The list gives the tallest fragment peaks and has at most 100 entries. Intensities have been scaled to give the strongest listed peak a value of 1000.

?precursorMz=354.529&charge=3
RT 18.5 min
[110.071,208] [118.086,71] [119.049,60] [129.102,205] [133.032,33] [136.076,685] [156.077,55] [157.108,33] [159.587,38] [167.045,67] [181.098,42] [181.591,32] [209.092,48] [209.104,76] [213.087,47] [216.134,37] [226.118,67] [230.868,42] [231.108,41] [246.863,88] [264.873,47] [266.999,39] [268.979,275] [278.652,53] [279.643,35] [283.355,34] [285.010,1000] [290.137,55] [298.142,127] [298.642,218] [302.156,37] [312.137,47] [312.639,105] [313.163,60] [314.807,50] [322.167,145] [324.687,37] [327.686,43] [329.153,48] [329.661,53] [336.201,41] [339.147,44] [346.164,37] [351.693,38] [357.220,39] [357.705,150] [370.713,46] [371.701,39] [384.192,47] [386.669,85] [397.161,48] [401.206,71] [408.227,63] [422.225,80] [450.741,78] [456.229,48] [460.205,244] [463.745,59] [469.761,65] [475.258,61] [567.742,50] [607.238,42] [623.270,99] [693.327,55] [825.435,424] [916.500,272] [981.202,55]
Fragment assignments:
- y1, 118.086
- b2 2+, 157.108
- b4 2+, 278.652
- b5-H2O 2+, 313.163
- b5 2+, 322.167
- b6 2+, 371.701
- b7 2+, 422.225
- b8-H2O 2+, 463.745
- b7-H2O, 825.435
Candidate sequences:
1. RRNESVTTV | good
Intensity explained: 14%; Backbone bonds with an ion: 6 of 8; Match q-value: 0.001; From protein: PWWP domain-containing protein 2A (PWWP2A, Q96N64); Position in protein: 353-361

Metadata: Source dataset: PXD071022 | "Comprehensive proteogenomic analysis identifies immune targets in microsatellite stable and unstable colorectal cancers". This sample is of Homo sapiens origin. Conditions of this sample: material: primary tumor tissue (colon); clinical group: colorectal adenocarcinoma; extract: HLA class I peptides (W6/32 immunoprecipitation). Which protease was used? None; the peptides were measured undigested. Data were collected on Orbitrap Ascend.